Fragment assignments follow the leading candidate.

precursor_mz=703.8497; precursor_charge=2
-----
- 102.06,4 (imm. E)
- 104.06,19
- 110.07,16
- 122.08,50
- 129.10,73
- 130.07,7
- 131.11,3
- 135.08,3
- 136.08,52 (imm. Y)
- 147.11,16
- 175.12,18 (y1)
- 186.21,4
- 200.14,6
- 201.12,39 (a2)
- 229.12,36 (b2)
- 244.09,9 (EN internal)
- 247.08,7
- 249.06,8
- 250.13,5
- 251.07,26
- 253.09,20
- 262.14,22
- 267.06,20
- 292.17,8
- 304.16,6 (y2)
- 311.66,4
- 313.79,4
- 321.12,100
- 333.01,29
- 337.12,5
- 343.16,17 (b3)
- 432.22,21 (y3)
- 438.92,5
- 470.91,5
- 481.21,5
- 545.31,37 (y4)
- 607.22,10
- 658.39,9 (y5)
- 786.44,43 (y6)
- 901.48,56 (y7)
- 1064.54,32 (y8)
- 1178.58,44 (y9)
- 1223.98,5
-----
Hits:
1. VENYDQILQER, uncertain, 50%
2. VENYDQLIQER, uncertain, 50%
Observed mass: 1405.685 Da

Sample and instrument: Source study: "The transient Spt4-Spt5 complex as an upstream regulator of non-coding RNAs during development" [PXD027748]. The sample under study is from Paramecium tetraurelia. Experimental condition: material: whole-cell extract; time: beginning of sexual cycle (meiosis); medium: WGP medium, then starved; extract: anti-FLAG immunoprecipitate. Enzyme used for proteolysis: trypsin. Instrument | Q Exactive.